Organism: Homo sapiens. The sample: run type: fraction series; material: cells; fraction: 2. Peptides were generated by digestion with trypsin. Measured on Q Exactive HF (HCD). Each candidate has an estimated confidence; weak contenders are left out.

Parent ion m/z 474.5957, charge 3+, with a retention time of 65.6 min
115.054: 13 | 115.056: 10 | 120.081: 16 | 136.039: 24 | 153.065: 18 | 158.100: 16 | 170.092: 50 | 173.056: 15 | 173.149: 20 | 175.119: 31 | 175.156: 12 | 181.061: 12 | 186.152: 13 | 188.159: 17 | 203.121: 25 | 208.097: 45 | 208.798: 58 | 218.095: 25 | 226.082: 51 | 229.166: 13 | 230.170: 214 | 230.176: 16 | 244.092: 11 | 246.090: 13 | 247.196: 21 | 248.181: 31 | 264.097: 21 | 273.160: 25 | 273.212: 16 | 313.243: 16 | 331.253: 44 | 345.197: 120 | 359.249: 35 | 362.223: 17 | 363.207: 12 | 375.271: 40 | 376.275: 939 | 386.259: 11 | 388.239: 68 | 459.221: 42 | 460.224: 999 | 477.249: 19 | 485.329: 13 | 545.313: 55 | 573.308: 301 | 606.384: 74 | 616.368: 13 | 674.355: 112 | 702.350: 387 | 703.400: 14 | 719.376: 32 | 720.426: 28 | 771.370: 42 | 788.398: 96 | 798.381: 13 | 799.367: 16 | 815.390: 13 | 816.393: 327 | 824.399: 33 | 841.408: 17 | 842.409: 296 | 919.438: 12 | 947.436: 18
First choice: [+229.1629]-DDIENMVK[+229.1629] (prob. 99%)
Modifications: a TMT 6/10/11-plex tag on the N-terminus and a TMT 6/10/11-plex tag on K8
Calculated mass: 1420.7638 Da
Bonds covered: 7 of 7
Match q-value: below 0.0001
Observed mass: 1420.765 Da
Peak annotations: 218.095 is internal-NM-CO; 226.082 is internal-EN-H2O; 230.170 is intact tag; 244.092 is internal-EN; 246.090 is internal-NM; 345.197 is b1; 359.249 is y1-NH3; 376.275 is y1; 460.224 is b2; 545.313 is a3; 573.308 is b3; 606.384 is y3; 674.355 is a4; 702.350 is b4; 703.400 is y4-NH3; 720.426 is y4; 788.398 is a5; 798.381 is b5-H2O; 799.367 is b5-NH3; 816.393 is b5; 919.438 is a6; 947.436 is b6